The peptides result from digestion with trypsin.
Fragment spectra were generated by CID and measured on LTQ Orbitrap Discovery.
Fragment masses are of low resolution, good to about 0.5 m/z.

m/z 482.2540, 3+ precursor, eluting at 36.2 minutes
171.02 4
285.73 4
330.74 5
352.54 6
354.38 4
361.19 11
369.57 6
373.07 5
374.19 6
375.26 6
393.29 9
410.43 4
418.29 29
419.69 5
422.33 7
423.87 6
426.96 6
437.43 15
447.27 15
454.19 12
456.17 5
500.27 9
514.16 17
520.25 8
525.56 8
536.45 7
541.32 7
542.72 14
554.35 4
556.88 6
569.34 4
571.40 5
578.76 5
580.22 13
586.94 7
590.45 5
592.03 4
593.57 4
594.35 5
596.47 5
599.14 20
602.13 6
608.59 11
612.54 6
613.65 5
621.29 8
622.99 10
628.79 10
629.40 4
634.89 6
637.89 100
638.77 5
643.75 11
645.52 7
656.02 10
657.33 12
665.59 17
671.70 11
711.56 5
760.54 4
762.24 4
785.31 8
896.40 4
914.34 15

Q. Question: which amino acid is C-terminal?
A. Arginine [R].

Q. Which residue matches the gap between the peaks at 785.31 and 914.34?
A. Taking the difference yields 129.03, in agreement with glutamate (E), residue mass 129.04.

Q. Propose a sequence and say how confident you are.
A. AVDTRLEELGGER (99%)

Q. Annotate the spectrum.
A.
b2: 171.02
y6++: 330.74
y3: 361.19
b7++: 393.29
y4: 418.29
b9++ or y5-NH3: 514.16
b10++: 542.72
y10++: 580.22
y11-H2O++: 628.79
y11++: 637.89
b7: 785.31
b8: 914.34

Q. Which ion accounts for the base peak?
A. The ion at m/z 637.89 is y11++, corresponding to the last 11 residues (DTRLEELGGER), charge 2+.